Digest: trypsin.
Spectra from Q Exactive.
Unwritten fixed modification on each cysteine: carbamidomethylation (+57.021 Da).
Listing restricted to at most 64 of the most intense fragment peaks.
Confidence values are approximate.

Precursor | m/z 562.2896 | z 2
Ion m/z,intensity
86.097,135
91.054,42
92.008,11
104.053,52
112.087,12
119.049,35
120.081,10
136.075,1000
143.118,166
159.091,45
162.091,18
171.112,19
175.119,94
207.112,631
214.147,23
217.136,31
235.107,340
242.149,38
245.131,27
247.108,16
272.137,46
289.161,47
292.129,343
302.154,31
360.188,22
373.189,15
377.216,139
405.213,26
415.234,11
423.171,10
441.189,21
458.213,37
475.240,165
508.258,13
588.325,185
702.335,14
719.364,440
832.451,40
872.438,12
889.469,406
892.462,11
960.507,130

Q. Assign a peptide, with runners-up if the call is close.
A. YAGIMLWNR
Confidence in the match: 0.99

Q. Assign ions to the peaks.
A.
* 86.097 = L/I immonium
* 104.053 = M immonium
* 112.087 = R-17 immonium
* 136.075 = Y immonium
* 143.118 = int GI-28
* 159.091 = W immonium
* 171.112 = int GI
* 175.119 = y(1)
* 207.112 = a(2)
* 217.136 = int IM-28
* 235.107 = b(2)
* 242.149 = int AGI
* 245.131 = int IM
* 272.137 = y(2)-17
* 289.161 = y(2)
* 292.129 = b(3)
* 302.154 = int GIM
* 360.188 = y(5)^2
* 373.189 = int AGIM
* 377.216 = a(4)
* 405.213 = b(4)
* 415.234 = int GIML
* 458.213 = y(3)-17
* 475.240 = y(3)
* 588.325 = y(4)
* 702.335 = y(5)-17
* 719.364 = y(5)
* 832.451 = y(6)
* 872.438 = y(7)-17
* 889.469 = y(7)
* 960.507 = y(8)

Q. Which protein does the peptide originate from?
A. chitinase (GSMUA_303820.1, A0A8D7B5Z8, Musa acuminata), residues 281 to 289; the same sequence is also encoded elsewhere (other genes: 1).

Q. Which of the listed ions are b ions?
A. b2, b3 and b4.